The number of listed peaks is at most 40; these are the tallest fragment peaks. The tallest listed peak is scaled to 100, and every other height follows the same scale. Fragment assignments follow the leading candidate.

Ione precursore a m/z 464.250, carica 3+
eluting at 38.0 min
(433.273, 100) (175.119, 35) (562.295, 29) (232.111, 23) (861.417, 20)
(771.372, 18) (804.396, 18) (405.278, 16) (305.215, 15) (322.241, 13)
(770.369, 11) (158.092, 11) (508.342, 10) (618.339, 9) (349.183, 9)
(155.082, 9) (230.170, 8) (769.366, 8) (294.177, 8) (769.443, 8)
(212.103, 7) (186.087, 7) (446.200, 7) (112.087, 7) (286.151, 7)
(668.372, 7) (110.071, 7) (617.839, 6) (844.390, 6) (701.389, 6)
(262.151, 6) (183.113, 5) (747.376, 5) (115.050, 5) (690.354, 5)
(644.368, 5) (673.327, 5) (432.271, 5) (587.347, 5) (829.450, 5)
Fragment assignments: 175.119: y1; 262.151: y2; 349.183: y3; 562.295: y5; 690.354: y6; 747.376: y7; 804.396: y8; 861.417: y9; 433.273: b1; 587.347: b3; 644.368: b4; 701.389: b5; 829.450: b6; 158.092: y1-17; 446.200: y4-17; 673.327: y6-17; 844.390: y9-17; 405.278: a1; 115.050: int(GG); 155.082: int(PG); 186.087: int(GQ); 212.103: int(PGG); 112.087: immonium R-17; 305.215: tag ion
Likeliest peptide: (tmtpro)-QPGGGQVNSSR
Certainty: very strong
Chemical formula: C50[13C]7H96N18[15N]2O20 | Theoretical neutral mass: 1389.7285 Da | Intensity explained: 69% | Protein: mRNA decay activator protein ZFP36L1 (ZFP36L1, Q07352) | Precursor neutral mass: 1389.728 Da | Stretches of unproven order: V7-N8

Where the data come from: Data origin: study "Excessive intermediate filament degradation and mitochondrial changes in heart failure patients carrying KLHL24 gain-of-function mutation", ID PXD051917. This sample is of Homo sapiens origin. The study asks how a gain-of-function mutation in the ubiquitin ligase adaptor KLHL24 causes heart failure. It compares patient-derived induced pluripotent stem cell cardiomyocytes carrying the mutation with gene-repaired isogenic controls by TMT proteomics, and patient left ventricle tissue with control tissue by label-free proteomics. Digestion was done with trypsin. These are HCD spectra acquired on Orbitrap Exploris 480.